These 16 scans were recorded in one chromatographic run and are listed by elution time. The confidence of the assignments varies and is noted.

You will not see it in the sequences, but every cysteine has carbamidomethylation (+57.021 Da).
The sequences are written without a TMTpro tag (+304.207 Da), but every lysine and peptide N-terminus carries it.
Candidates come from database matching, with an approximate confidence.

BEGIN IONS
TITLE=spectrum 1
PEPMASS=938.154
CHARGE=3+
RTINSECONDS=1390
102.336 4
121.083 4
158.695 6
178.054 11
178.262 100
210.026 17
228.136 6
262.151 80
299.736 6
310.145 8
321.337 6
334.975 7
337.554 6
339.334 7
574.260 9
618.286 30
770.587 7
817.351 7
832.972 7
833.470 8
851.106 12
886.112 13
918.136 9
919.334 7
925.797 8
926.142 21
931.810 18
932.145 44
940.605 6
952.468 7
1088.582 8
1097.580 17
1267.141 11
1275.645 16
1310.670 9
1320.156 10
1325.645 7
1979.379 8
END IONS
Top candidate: not identified

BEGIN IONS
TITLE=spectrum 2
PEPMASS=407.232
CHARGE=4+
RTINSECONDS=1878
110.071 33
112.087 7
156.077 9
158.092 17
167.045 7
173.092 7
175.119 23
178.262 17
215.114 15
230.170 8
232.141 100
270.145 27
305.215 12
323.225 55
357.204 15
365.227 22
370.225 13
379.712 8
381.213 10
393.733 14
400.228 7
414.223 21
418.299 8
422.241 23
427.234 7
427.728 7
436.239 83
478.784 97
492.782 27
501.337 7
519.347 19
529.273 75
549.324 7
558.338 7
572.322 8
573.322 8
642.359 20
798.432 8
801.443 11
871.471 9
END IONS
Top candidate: none found

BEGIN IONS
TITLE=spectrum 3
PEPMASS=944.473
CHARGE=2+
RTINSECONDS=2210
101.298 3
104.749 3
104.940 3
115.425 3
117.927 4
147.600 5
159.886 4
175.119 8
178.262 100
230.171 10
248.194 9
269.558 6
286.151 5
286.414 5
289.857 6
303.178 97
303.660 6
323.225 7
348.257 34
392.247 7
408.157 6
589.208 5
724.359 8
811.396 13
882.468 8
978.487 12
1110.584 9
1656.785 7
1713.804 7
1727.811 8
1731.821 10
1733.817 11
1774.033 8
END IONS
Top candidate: SGSGMSVISSSSVDQR
Assignment confidence: high, 90%
Not ruled out: none
Fragment matches:
ion	m/z
y(2)	303.18
b(6)	811.40
y(9)	978.49
b(9)	1110.58
y(1)	175.12
b(5)	724.36
b(1)	392.25
y(2)-NH3	286.15

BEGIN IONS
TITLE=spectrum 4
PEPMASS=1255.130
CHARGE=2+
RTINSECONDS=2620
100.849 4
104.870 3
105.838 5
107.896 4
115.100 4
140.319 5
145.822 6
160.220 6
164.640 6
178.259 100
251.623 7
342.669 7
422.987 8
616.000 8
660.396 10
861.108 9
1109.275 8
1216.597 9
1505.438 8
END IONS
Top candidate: not identified

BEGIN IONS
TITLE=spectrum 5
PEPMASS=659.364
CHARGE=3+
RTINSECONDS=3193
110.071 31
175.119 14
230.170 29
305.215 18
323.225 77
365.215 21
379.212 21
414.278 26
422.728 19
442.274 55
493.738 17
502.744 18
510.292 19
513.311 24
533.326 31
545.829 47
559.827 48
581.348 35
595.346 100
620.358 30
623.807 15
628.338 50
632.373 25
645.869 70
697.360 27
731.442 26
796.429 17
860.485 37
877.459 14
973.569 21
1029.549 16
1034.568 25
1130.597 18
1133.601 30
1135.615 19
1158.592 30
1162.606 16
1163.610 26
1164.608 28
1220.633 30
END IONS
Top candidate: unassigned
Several fragments fit a peptide of similar m/z: LDSHSCLEVTAATLR, charge 3, m/z 659.69; its peaks: y(1) 175.12, b(2) 533.33, b(3) 620.36, y(6) 632.37, y(7) 731.44, y(8) 860.49, y(9) 973.57, y(10) 1133.60, y(11) 1220.63

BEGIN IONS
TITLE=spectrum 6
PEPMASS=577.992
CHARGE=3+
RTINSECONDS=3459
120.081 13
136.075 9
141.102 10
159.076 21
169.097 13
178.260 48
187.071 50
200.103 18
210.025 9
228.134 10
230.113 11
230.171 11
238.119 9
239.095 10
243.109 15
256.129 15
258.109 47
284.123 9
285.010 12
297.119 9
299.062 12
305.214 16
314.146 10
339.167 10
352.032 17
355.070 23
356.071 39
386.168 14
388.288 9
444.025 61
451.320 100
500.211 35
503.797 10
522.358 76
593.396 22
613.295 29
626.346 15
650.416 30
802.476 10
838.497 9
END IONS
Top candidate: no peptide assigned

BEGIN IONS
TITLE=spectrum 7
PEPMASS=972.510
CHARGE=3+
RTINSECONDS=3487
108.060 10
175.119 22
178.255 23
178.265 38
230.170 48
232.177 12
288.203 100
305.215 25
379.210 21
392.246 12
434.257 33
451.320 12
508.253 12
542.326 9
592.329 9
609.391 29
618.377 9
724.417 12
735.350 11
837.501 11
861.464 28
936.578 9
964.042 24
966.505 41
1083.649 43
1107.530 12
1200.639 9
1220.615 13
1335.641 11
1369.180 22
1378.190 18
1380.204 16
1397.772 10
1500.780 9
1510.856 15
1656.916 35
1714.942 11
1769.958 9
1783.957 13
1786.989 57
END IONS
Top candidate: SAETEKEM(+15.99)ANMKEEFGR
Assignment confidence: high, 85%
Not ruled out: SAETEKEMANM(+15.99)KEEFGR - very low, 5%
Too few site-determining ions to place the modification firmly.
Fragment matches (best match):
ion	m/z
p-H2O 3+	966.51
intact tag	305.22
y(1)	175.12
y(3)	379.21
y(4)	508.25
b(1)	392.25
y(2)-NH3 2+	108.06
y(7)	1200.64
b(3)	592.33

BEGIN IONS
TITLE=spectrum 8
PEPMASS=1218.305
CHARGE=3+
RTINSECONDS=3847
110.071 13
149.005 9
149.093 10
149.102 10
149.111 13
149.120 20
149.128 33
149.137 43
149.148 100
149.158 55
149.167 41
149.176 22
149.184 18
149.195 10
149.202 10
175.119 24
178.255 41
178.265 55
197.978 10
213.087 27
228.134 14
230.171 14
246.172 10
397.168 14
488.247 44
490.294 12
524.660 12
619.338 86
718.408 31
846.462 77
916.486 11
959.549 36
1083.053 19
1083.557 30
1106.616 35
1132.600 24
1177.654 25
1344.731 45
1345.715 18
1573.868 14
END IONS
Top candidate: GGAEVQIFAPDVPQMHVIDHTKGEPSER
Assignment confidence: high, 90%
Not ruled out: none
Fragment matches:
ion	m/z
b(4)	619.34
b(6)	846.46
y(9)	1344.73
y(4)	488.25
b(7)	959.55
b(8)	1106.62
b(5)	718.41
y(16) 2+ isotope	1083.56
PD internal	213.09
b(9)	1177.65
y(17) 2+	1132.60
y(1)	175.12
y(16) 2+	1083.05
VQ internal	228.13
QMH internal	397.17
H immonium	110.07
b(3)	490.29

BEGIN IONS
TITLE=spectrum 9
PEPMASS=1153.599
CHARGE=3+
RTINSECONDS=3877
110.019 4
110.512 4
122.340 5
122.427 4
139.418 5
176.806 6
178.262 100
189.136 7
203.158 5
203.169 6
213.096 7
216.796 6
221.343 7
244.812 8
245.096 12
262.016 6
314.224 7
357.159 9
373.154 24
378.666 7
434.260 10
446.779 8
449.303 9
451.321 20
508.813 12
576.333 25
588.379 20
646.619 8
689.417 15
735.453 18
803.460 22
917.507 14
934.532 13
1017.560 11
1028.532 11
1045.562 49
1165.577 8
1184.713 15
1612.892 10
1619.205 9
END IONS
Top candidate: EAALNNQPM(+15.99)QVMAEPSNEPAPALFHK
Assignment confidence: low, 50%
Not ruled out: EAALNNQPMQVM(+15.99)AEPSNEPAPALFHK - low, 40%
Too few site-determining ions to place the modification firmly.
Fragment matches (best match):
ion	m/z
b(7)	1045.56
b(3)	576.33
QPM(+15.99) internal	373.15
b(5)	803.46
y(2)	588.38
y(1)	451.32
y(3)	735.45
y(8)	1184.71
b(4)	689.42
b(6)	917.51
PM(+15.99) internal	245.10
y(6) 2+	508.81
b(7)-NH3	1028.53
b(1)	434.26

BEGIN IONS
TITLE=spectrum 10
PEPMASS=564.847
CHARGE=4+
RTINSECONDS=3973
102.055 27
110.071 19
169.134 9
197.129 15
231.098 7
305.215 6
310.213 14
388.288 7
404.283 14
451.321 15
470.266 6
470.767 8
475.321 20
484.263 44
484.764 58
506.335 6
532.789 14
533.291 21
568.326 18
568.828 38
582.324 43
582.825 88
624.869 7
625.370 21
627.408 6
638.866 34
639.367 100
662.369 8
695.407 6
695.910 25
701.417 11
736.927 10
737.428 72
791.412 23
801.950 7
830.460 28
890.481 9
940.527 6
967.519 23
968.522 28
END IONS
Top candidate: EEVEVLKEQIK
Assignment confidence: high, 90%
Not ruled out: none
Fragment matches:
ion	m/z
E immonium	102.06
b(4)	791.41
y(1)	451.32
b(5)	890.48
b(3)	662.37
intact tag	305.22
y(5) 2+	627.41

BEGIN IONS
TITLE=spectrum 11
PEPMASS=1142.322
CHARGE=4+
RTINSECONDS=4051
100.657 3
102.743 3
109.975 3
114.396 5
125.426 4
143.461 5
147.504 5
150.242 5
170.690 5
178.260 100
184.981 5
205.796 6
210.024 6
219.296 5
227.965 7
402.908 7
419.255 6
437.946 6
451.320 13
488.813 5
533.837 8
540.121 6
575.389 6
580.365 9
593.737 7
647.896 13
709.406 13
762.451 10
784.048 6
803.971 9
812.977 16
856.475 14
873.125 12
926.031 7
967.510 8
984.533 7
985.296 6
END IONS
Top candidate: SLKELDQTTPQYM(+15.99)ENMEQVFEQCQQFEEK
Assignment confidence: low, 45%
Not ruled out: SLKELDQTTPQYMENM(+15.99)EQVFEQCQQFEEK - low, 45%
Too few site-determining ions to place the modification firmly.
Fragment matches (best match):
ion	m/z
b(9) 2+	812.98
y(4)	856.48
b(6) 2+	647.90
y(3)	709.41
y(1)	451.32
b(8) 2+	762.45
y(2)	580.37
b(9)-H2O 2+	803.97
b(4) 2+	533.84
y(5)-NH3	967.51
y(5)	984.53

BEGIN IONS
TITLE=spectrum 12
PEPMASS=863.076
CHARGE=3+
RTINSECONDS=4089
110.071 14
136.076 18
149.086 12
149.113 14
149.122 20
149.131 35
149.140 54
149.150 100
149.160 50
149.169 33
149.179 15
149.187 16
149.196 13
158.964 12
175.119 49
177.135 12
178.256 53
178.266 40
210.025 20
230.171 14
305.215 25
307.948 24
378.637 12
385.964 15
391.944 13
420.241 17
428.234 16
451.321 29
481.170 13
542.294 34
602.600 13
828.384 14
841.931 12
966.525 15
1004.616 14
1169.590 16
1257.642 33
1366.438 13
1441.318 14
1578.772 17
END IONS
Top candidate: unassigned

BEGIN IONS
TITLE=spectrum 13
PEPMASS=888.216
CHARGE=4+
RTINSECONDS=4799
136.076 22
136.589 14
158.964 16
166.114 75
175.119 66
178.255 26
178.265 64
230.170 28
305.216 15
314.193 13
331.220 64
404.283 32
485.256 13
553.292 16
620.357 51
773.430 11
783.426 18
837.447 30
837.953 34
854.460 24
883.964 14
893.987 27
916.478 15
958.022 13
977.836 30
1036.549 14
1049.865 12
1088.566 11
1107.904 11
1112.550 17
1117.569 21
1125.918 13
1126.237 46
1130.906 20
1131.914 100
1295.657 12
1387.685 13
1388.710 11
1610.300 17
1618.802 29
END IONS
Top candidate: VTDYAEEKEIQSSNLETAMSVIGDRR
Assignment confidence: high, 90%
Not ruled out: none
Fragment matches:
ion	m/z
y(2) 2+	166.11
y(1)	175.12
y(2)	331.22
b(3)	620.36
b(9) 2+ isotope	837.95
b(1)	404.28
b(9) 2+	837.45
y(15)-NH3	1618.80
b(10) 2+	893.99
b(5)	854.46
Y immonium	136.08
b(4)	783.43
b(7)	1112.55
b(24) 2+	1610.30
y(10) 2+	553.29
intact tag	305.22
y(8)-NH3	916.48
p-NH3 4+	883.96
b(13)-NH3 2+	1036.55
b(25) 3+	1125.92
b(11) 2+	958.02
y(4)-H2O	485.26
y(2)-NH3	314.19
y(10)-NH3	1088.57

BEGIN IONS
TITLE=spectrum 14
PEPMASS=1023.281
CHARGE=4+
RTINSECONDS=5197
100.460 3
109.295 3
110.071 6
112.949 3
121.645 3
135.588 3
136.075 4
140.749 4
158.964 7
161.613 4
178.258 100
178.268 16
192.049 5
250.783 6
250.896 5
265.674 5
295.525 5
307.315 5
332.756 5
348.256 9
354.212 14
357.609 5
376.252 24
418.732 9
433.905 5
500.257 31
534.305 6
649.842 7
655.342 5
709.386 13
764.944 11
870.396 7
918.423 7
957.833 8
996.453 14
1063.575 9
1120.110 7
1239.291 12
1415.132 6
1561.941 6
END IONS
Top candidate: APPHELTEEEKQQILHSEEFLSFFDHSTR
Assignment confidence: high, 90%
Not ruled out: none
Fragment matches:
ion	m/z
y(4)	500.26
b(1)	376.25
b(4) 2+	354.21
y(8)	996.45
b(13) 3+	709.39
b(5) 2+	418.73
a(1)	348.26
b(13) 2+	1063.58
b(14) 2+	1120.11
H immonium	110.07

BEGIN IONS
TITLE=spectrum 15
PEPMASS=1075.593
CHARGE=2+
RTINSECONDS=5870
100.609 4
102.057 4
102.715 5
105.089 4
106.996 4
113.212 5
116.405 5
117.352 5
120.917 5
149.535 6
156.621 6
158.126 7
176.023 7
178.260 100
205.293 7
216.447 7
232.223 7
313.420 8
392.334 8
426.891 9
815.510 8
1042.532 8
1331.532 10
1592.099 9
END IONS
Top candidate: no confident match

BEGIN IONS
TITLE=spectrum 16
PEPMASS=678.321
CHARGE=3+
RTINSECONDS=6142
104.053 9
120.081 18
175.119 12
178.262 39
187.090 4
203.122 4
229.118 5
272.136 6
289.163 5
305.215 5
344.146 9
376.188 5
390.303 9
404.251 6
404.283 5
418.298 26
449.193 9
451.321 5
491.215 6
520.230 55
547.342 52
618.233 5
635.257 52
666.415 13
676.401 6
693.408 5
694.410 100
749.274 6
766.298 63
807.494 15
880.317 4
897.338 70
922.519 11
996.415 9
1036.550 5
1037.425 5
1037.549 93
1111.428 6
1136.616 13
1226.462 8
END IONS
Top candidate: IEFLDDVMMDACNR
Assignment confidence: very high, 99%
Not ruled out: none
Fragment matches:
ion	m/z
b(3)	694.41
b(6)	1037.55
y(7)	897.34
y(6)	766.30
y(4)	520.23
b(2)	547.34
y(5)	635.26
b(1)	418.30
F immonium	120.08
b(4)	807.49
a(3)	666.42
b(7)	1136.62
y(1)	175.12
b(5)	922.52
y(3)	449.19
LDD internal	344.15
a(1)	390.30
y(8)	996.42
M immonium	104.05
y(10)	1226.46
b(3)-H2O	676.40
y(6)-NH3	749.27
y(9)	1111.43
FLDD internal	491.22
y(2)-NH3	272.14
LD internal	229.12
FLD internal	376.19
y(5)-NH3	618.23
y(2)	289.16
intact tag	305.22
y(7)-NH3	880.32

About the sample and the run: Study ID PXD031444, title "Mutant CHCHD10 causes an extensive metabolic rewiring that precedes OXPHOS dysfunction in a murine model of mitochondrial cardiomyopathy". Origin (species): Mus musculus. Proteins were cut into peptides with trypsin. Acquisition details: instrument Orbitrap Fusion Lumos, fragmentation HCD.